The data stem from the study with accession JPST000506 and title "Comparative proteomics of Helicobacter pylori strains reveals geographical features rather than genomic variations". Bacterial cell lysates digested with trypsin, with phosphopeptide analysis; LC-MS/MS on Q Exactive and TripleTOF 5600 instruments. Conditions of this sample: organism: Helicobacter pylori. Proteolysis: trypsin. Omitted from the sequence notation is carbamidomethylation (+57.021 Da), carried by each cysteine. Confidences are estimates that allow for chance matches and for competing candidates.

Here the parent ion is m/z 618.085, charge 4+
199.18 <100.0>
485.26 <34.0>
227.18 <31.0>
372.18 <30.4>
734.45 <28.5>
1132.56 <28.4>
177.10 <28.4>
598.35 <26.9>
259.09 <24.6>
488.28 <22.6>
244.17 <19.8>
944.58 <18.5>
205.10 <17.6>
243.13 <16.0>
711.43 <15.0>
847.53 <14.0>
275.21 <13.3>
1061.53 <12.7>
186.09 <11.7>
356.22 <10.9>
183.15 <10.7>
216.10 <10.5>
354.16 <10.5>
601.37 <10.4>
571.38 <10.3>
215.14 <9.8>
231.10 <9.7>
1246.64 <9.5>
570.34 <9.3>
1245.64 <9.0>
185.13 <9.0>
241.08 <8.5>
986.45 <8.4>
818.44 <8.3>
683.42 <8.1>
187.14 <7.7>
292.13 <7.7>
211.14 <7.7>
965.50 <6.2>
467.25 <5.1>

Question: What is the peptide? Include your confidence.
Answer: LIEELIANSQLIANEEEREKK
Reliability: 0.99
Alternatives: none

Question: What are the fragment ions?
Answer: {"internal IA": 185.13, "internal AN": 186.09, "a2": 199.18, "internal IE-CO": 215.14, "internal SQ": 216.10, "b2": 227.18, "internal EE-CO": 231.10, "internal EE-H2O": 241.08, "internal IE": 243.13, "internal EE": 259.09, "y2": 275.21, "internal IEE-H2O": 354.16, "b3": 356.22, "internal IEE": 372.18, "b4-H2O": 467.25, "b4": 485.26, "b5": 598.35, "b6": 711.43, "y6": 818.44, "y8": 1061.53, "y9": 1132.56, "y10": 1245.64, "y10 13C": 1246.64}

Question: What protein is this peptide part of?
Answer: Cag pathogenicity island protein (HP0521, Q75X66, Helicobacter pylori), residues 401 to 421 (shared; other genes: 23).

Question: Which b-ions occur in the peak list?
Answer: b2, b3, b4, b5 and b6.